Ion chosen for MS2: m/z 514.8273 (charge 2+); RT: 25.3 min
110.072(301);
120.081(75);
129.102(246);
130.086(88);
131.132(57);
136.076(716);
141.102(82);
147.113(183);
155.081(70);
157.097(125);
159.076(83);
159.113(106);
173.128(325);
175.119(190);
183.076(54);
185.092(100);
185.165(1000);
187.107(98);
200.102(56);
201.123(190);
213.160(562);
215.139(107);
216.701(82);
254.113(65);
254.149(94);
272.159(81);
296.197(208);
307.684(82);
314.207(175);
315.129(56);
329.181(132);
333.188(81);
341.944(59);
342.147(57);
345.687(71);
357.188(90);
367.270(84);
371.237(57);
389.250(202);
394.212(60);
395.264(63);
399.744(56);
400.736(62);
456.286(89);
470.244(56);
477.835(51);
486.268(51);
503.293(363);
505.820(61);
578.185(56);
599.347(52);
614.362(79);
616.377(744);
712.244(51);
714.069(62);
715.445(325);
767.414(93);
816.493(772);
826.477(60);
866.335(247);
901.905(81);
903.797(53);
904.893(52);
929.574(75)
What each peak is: y1 147.113, y2 389.250, y3 503.293, y4 616.377, y5 715.445, y6 816.493, y7 929.574, b2 213.160, b3 314.207, y1-H2O 129.102, y1-NH3 130.086, y2-H2O 371.237, y3-NH3 486.268, y4-NH3 599.347, y6-H2O^2 399.744, y7-H2O^2 456.286, b3-H2O 296.197, b4-H2O 395.264, a2 185.165, parent-H2O^2 505.820, int TV-CO 173.128, int TV 201.123, int LT 215.139, int NK(gg) 357.188
Rank 1: VLTVINK(gg)K [near certain]
Elemental formula: C46H85N13O13; Monoisotopic mass: 1027.6390 Da; Precursor error: +1.0 ppm; Intensity explained: 60%; Species: Phaffia rhodozyma; Measured neutral mass: 1027.640 Da

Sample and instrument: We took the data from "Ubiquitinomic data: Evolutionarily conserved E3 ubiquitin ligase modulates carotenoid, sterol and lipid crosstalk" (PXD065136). Source organism: Phaffia rhodozyma. Sample conditions: strain: CBS 6938; material: cells; time: 12 h culture; extract: K-ε-GG ubiquitin remnant peptide enrichment. The proteins were cleaved with trypsin. Acquisition details: instrument Q Exactive HF-X, fragmentation HCD.